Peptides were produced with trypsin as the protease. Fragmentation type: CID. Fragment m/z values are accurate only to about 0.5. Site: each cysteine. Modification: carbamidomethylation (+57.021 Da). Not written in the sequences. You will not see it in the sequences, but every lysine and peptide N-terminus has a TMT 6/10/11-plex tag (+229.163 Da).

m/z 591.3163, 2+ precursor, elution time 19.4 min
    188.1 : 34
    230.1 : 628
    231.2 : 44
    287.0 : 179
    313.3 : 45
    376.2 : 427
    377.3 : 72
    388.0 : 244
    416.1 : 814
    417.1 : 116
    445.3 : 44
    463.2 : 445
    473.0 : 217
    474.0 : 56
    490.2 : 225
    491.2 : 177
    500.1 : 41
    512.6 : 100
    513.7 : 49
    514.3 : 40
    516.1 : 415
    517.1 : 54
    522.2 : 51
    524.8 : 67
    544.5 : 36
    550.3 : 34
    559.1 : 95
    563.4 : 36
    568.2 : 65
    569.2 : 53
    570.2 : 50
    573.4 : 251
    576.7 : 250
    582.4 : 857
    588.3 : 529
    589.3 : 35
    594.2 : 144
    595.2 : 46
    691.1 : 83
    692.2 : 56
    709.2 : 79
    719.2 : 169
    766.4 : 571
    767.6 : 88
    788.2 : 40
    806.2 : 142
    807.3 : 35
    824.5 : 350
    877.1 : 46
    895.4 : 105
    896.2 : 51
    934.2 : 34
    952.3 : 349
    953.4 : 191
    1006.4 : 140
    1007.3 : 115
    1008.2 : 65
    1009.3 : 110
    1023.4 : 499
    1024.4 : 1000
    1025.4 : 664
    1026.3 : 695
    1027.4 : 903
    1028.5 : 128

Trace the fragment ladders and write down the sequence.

A precursor at m/z 591.3163 with charge 2+ means a neutral mass of 1180.618 Da.

y fragments, read from the C-terminus, starting with one water and one proton (19.018):
y1 376.2: +357.2 = K(+229.16)
y2 463.2: +87.0 = S
y3 594.2: +131.0 = M
y4 709.2: +115.0 = D
y5 766.4: +57.2 = G
y6 895.4: +129.0 = E
Final y -> MH+: 286.2 = G with the terminal +229.16

The b series is read from the N-terminus and starts from a proton (1.007):
b1 287.0: +286.0 = G with the terminal +229.16
b2 416.1: +129.1 = E
b3 473.0: +56.9 = G
b4 588.3: +115.3 = D
b5 719.2: +130.9 = M
b6 806.2: +87.0 = S
(MH+ - H2O) less the final b ion: 357.4 = K(+229.16)

The spectrum is assigned to GEGDMSK, calculated mass 1180.616 Da.

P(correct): 0.99
Fragment ions: precursor-H2O²⁺ at 582.4, b2 at 416.1, y5 at 766.4, b4 at 588.3, y2 at 463.2, y1 at 376.2, a2 at 388.0, b3 at 473.0, b1 at 287.0, b5 at 719.2, y3 at 594.2, b6 at 806.2, b2+i at 417.1, y6 at 895.4, y4-H2O or a5 at 691.1, y4 at 709.2, y1+i at 377.3, b3+i at 474.0, y6+i at 896.2, y3+i at 595.2, b6-H2O at 788.2, b6+i at 807.3, b4+i at 589.3